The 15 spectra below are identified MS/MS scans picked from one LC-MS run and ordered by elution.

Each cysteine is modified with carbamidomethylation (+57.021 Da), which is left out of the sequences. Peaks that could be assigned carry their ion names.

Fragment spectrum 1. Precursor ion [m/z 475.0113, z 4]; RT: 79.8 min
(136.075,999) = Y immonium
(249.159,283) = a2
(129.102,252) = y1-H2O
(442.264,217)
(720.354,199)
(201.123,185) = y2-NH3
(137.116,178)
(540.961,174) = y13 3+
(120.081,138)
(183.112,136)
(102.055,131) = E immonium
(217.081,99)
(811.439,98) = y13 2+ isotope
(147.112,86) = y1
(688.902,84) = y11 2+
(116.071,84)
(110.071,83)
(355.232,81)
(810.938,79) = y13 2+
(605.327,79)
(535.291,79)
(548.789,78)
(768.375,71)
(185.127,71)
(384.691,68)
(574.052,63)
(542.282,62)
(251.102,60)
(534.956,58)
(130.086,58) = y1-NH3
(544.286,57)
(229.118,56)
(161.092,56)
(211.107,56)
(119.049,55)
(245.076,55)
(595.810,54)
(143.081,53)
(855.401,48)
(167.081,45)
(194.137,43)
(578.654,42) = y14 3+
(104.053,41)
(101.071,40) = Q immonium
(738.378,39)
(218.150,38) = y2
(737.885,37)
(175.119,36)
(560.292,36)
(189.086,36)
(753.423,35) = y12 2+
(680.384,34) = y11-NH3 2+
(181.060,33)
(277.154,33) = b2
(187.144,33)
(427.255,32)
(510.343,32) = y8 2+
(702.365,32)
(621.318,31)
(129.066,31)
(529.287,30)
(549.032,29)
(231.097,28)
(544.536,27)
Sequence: YIDENQDRYIKKLAK (prob. 99%)
Precursor mass error: +2.9 ppm | Explained intensity: 47% | Cleavages seen: 7 of 14

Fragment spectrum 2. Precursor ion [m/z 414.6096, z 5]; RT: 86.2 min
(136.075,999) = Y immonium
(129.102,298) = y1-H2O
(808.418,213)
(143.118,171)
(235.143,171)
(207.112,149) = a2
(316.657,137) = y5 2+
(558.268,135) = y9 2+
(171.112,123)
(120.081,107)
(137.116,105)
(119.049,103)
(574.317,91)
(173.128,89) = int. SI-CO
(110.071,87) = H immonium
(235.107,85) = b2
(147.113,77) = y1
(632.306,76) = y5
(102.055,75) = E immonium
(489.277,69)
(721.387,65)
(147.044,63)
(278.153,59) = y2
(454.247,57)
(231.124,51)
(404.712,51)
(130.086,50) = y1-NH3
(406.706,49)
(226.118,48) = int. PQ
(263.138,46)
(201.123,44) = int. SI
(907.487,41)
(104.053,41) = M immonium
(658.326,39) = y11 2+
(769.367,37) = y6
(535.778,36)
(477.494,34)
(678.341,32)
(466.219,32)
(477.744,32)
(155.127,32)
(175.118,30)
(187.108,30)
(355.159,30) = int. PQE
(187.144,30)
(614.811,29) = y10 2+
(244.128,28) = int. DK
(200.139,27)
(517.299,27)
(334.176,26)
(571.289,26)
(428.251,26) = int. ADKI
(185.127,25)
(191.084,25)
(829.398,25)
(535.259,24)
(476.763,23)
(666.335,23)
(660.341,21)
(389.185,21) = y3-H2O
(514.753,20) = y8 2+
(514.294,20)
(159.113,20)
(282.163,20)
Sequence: YADKIYSISMKHPQEMK (prob. 99%)
Precursor mass error: -0.3 ppm | Explained intensity: 55% | Cleavages seen: 9 of 16

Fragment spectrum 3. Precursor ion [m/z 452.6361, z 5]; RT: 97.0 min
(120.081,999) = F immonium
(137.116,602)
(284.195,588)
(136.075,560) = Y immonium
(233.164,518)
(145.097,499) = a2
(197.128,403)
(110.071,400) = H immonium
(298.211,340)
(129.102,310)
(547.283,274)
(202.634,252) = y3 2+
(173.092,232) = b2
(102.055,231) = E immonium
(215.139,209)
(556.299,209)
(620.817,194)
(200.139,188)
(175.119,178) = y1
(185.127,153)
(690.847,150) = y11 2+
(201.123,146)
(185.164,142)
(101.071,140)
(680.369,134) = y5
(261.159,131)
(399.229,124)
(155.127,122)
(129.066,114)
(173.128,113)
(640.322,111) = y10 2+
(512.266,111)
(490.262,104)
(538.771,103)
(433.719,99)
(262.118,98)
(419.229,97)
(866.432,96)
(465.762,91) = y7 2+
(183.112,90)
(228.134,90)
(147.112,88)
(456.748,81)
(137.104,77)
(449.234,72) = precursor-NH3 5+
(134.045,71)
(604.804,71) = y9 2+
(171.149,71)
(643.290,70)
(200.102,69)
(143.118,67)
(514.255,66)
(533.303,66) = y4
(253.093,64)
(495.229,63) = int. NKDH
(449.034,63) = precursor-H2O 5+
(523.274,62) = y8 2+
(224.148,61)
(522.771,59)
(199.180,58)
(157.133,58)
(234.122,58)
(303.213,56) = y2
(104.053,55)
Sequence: TANKDHLVTAYN(+0.98)HLFETKR (prob. 99%)
Precursor mass error: -0.1 ppm | Explained intensity: 38% | Cleavages seen: 11 of 18

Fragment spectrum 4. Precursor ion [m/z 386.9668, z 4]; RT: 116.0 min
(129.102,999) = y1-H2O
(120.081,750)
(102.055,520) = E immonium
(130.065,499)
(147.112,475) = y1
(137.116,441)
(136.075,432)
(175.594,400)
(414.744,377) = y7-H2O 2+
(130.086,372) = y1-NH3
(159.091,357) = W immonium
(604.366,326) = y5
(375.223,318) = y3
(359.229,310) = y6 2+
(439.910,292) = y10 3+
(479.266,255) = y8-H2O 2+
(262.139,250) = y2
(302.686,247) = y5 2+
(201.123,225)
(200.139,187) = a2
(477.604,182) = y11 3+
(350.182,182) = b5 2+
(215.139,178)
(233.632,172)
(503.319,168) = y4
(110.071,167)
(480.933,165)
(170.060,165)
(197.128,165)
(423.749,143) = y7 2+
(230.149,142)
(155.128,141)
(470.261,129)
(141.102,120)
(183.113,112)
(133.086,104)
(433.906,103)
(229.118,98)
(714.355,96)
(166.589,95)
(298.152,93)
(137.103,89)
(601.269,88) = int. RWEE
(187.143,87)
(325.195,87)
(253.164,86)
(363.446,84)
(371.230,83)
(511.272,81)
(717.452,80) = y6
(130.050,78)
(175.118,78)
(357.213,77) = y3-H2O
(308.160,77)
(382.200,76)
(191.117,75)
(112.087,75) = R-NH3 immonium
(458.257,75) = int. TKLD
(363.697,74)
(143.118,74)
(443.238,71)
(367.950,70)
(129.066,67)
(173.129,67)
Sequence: NLRWEELTKLDK (prob. 99%)
Precursor mass error: +1.5 ppm | Explained intensity: 50% | Cleavages seen: 9 of 11

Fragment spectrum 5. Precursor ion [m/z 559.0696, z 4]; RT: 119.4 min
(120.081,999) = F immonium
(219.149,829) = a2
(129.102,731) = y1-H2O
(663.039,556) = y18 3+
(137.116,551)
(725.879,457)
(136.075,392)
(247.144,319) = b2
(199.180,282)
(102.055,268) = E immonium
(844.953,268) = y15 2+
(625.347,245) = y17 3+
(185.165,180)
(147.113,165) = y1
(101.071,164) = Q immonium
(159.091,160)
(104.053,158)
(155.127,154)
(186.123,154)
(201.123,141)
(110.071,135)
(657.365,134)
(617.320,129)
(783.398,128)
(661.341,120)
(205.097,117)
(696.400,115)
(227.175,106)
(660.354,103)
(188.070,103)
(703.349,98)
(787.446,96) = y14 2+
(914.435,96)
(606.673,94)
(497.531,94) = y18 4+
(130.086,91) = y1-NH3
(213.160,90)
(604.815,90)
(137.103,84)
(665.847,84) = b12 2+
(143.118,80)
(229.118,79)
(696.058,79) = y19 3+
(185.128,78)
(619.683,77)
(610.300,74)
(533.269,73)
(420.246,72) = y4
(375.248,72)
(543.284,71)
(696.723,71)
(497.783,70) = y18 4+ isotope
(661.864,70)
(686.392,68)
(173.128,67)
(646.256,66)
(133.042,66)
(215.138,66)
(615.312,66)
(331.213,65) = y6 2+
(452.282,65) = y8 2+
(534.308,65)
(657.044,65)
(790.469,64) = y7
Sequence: FVIGKN(+0.98)GEKLQDLELKTATK (prob. 95%)
Precursor mass error: +5.7 ppm | Explained intensity: 49% | Cleavages seen: 10 of 19

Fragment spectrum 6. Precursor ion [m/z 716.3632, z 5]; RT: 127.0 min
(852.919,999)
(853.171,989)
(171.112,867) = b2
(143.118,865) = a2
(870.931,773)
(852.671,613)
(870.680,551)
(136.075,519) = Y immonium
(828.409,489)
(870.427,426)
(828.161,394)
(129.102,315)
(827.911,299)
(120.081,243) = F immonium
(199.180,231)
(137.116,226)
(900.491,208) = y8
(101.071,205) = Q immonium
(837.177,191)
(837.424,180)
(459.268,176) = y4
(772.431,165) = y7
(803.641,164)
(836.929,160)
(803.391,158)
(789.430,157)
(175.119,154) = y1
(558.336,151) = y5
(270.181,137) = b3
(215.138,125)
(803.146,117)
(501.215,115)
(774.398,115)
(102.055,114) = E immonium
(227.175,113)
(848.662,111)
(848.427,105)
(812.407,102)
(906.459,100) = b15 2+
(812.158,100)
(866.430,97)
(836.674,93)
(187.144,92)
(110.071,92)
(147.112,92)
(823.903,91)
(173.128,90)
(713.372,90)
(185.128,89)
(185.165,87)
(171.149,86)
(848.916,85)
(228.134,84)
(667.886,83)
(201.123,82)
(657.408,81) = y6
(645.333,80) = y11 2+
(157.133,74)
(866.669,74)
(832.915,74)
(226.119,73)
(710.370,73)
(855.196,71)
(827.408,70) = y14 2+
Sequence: VAVVQYSDRTRPEFYLNSYM(+15.99)NKQDVVNAVR (prob. 90%)
Precursor mass error: +0.4 ppm | Explained intensity: 29% | Cleavages seen: 11 of 29

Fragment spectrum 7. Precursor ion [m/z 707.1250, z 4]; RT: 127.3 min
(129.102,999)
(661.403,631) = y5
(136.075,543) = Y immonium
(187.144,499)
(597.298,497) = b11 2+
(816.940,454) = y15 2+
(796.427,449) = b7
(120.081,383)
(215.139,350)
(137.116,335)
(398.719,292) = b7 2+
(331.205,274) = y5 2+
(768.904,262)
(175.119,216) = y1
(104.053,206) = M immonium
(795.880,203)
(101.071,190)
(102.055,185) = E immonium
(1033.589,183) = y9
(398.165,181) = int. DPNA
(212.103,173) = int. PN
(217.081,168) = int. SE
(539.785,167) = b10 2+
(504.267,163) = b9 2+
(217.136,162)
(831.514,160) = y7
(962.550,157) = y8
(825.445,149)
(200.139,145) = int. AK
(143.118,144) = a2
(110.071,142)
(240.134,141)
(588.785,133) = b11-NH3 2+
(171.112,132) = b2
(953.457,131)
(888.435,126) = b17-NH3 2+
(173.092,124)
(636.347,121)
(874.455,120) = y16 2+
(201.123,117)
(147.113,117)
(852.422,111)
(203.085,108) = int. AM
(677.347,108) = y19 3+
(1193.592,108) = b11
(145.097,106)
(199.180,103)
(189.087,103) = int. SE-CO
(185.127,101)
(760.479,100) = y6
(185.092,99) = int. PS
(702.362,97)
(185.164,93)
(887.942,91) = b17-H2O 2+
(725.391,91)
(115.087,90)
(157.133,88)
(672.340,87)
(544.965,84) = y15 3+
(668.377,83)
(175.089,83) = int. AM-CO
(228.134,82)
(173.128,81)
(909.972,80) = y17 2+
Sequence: LGKRPEDPNADPSSEAKAMAVPYLLR (prob. 90%)
Precursor mass error: +5.9 ppm | Explained intensity: 55% | Cleavages seen: 11 of 25

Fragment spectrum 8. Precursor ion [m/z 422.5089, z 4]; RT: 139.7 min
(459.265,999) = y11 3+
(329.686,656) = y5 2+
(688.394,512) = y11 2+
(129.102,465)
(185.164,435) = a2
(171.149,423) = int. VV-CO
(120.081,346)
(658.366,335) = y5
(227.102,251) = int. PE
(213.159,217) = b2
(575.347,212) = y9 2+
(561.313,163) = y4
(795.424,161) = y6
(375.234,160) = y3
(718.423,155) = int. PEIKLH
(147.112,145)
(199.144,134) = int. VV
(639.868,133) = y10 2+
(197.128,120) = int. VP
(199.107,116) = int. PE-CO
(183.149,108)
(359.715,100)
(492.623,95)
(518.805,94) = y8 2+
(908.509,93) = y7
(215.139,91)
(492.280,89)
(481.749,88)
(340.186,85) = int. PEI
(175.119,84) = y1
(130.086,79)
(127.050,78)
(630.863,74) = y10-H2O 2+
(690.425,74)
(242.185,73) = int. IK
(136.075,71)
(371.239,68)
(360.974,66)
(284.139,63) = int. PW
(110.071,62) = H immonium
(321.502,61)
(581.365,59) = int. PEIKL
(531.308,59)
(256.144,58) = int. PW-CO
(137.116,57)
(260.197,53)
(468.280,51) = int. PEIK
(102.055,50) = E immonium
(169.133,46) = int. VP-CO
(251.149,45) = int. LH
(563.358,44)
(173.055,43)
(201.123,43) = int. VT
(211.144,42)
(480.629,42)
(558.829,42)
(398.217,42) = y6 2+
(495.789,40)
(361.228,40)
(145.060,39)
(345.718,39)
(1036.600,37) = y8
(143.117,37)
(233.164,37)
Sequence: IVVPEIKLHPWVTR (prob. 99%)
Precursor mass error: +5.0 ppm | Explained intensity: 70% | Cleavages seen: 11 of 13

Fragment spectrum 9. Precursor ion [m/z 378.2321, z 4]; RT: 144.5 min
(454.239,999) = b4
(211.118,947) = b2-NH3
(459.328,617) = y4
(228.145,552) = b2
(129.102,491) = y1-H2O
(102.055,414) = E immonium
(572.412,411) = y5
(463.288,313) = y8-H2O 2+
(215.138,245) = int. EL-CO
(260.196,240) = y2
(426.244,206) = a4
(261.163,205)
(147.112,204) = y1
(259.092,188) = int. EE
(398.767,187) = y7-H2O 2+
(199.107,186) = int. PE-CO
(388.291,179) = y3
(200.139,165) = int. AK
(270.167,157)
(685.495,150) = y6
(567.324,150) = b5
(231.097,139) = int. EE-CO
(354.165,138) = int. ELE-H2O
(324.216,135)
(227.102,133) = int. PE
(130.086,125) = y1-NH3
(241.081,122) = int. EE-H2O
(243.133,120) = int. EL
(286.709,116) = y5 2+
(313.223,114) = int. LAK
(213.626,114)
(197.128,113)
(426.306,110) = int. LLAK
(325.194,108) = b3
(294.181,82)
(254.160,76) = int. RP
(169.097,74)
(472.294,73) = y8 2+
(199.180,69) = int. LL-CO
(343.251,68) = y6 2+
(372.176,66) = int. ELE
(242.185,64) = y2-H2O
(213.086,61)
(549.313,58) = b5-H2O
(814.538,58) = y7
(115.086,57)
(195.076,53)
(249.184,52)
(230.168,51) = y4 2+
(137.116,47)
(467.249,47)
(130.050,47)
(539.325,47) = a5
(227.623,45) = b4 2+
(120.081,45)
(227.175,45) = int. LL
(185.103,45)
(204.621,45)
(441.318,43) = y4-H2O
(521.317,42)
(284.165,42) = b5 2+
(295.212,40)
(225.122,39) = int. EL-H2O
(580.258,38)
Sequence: ARPELEELLAKLK (prob. 99%)
Precursor mass error: +4.4 ppm | Explained intensity: 86% | Cleavages seen: 11 of 12

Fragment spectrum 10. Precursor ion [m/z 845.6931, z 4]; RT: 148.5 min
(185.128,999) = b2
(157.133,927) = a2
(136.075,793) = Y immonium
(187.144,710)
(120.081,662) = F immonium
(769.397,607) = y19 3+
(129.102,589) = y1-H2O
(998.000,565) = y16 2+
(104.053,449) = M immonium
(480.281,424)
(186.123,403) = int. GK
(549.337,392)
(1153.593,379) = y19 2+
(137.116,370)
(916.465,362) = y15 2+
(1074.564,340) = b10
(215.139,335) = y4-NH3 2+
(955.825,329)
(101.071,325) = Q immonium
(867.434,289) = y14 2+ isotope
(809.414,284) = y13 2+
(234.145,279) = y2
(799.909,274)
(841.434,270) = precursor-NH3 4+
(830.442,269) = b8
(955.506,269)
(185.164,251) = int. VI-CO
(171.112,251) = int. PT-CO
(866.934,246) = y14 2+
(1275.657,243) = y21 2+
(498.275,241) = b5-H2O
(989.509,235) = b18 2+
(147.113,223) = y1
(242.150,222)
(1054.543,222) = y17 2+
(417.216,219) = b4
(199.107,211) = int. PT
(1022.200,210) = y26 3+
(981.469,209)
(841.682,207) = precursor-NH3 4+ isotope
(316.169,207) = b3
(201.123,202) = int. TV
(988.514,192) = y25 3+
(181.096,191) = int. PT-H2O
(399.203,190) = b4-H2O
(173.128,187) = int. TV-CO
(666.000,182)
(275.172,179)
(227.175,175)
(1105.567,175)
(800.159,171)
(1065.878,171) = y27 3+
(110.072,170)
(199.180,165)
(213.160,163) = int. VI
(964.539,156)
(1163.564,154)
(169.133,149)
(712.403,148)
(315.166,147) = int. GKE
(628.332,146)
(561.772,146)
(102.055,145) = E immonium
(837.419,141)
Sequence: ALMTVGKEPFPTIYVDSQKENERWNVISK (prob. 99%)
Precursor mass error: +4.5 ppm | Explained intensity: 71% | Cleavages seen: 13 of 28

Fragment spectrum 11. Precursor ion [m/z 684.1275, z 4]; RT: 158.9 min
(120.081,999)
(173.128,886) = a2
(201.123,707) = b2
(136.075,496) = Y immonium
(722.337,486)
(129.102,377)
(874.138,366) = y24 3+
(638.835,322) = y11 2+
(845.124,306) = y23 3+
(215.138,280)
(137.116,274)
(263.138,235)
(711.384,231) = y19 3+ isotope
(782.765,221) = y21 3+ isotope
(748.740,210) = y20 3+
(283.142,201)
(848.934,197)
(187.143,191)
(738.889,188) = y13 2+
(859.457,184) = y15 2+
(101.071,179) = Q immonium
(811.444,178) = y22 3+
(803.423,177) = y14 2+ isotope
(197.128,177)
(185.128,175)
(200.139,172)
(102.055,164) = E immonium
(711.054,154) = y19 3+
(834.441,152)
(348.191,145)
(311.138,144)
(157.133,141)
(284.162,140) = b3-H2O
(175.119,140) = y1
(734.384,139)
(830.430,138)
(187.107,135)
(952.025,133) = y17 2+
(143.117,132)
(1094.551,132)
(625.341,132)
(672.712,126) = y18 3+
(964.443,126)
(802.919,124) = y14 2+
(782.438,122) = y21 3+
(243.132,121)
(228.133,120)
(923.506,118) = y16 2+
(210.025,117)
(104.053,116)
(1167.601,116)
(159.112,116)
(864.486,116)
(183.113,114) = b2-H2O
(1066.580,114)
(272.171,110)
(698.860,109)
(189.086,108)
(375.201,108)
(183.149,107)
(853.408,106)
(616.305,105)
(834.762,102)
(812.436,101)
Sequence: ISTSTLDLGKLQSLPEGSLGREYLR (prob. 99%)
Precursor mass error: +3.7 ppm | Explained intensity: 45% | Cleavages seen: 14 of 24

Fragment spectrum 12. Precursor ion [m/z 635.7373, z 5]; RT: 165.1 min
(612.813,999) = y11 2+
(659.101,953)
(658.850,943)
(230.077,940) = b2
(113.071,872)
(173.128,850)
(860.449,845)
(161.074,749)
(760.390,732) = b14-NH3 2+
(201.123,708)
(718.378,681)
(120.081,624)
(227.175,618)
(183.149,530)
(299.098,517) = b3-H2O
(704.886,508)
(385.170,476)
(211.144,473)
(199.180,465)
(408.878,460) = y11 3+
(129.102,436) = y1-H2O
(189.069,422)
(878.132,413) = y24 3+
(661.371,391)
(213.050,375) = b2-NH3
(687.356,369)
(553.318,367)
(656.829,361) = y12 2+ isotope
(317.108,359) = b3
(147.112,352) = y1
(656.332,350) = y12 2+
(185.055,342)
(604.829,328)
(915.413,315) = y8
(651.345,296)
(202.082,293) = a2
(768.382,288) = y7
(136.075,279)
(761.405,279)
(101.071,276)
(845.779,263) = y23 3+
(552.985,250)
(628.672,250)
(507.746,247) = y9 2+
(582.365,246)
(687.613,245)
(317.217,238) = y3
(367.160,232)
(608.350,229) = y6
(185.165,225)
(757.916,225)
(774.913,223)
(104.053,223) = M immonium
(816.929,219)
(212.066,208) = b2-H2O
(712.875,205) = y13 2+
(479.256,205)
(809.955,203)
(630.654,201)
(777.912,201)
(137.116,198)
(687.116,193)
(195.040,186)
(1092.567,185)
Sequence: DNSILPPLDKEKGETLLSPLVM(+15.99)CGPHGLK (prob. 90%)
Precursor mass error: +1.2 ppm | Explained intensity: 34% | Cleavages seen: 13 of 28

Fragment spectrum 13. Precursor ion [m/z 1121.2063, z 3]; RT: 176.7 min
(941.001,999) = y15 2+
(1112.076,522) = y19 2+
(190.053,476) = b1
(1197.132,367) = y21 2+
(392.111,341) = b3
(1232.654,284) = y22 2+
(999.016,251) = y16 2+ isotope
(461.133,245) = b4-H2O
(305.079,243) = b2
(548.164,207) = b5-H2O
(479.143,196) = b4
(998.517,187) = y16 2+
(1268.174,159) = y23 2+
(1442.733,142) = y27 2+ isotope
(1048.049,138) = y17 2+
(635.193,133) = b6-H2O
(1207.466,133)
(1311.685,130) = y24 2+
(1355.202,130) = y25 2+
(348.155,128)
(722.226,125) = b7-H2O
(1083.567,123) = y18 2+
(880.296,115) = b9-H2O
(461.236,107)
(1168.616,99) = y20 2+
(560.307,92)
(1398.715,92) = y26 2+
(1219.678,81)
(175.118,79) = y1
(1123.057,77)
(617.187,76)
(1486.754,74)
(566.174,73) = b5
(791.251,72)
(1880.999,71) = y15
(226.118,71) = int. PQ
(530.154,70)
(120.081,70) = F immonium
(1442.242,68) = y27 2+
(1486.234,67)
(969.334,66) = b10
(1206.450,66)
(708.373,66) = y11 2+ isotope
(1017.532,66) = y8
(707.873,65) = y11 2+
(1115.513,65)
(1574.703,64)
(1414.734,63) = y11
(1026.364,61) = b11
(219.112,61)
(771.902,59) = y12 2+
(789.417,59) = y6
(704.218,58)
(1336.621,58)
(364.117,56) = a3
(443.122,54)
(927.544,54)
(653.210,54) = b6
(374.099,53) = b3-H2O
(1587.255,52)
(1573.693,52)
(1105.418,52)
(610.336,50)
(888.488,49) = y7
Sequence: (+42.01)-M(+15.99)DSSSSSSAAGLGAVDPQLQHFIEVETQKQR (prob. 99%)
Precursor mass error: +2.3 ppm | Explained intensity: 80% | Cleavages seen: 22 of 30

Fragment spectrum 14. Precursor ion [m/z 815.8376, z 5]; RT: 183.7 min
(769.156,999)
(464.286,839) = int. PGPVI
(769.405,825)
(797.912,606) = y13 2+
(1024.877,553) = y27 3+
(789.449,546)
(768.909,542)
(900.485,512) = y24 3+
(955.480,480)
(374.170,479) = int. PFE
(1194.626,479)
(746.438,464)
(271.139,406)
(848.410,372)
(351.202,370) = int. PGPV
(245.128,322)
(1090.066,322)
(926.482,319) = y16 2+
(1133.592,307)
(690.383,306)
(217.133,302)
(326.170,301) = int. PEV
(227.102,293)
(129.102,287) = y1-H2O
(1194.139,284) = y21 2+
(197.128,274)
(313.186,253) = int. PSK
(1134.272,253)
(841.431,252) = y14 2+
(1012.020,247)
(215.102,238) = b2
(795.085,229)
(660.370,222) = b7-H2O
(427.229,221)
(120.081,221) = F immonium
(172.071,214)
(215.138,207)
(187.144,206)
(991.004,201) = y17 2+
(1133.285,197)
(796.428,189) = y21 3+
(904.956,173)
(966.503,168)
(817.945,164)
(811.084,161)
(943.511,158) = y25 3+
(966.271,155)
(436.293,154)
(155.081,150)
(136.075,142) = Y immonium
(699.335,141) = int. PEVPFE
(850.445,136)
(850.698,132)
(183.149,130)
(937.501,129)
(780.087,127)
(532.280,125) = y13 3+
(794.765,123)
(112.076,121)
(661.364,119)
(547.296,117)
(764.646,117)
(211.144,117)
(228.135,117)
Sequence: (+42.01)-ATPGPVIPEVPFEPSKPPVIEGLSPTVYRNPESFKEK (prob. 90%)
Precursor mass error: +4.0 ppm | Explained intensity: 37% | Cleavages seen: 9 of 36

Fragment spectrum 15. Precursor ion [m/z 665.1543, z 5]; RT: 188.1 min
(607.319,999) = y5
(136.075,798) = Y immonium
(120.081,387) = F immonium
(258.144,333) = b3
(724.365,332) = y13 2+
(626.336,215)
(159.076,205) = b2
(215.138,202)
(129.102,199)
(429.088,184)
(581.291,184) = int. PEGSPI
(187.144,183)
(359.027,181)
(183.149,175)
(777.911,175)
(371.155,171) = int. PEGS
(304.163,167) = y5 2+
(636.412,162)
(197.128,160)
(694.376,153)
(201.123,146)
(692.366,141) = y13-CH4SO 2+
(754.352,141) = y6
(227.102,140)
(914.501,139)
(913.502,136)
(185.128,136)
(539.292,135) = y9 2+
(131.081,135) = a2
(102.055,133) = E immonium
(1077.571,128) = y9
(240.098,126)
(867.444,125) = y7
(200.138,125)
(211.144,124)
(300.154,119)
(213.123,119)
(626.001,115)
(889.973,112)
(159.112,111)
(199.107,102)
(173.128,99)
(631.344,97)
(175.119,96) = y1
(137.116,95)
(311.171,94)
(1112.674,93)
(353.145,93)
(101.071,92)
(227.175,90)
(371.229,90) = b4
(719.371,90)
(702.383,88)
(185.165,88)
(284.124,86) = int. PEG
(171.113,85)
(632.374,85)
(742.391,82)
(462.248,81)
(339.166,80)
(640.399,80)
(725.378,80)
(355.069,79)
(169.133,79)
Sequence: SAVLSEPVLFLKPSTAYAPEGSPILM(+15.99)PAYTR (prob. 90%)
Precursor mass error: -0.5 ppm | Explained intensity: 47% | Cleavages seen: 9 of 30

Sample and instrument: Origin (species): Homo sapiens. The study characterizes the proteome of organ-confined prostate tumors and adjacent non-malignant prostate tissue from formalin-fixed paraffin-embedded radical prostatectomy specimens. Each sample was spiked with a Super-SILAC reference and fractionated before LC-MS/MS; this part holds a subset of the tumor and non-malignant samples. Recorded for this sample: material: prostate tissue (FFPE radical prostatectomy); extract: whole cell protein extract, SAX fractionated; method: Super-SILAC spike-in reference, Q Exactive. Enzymatic digestion was performed using trypsin. Ion dissociation was performed by HCD.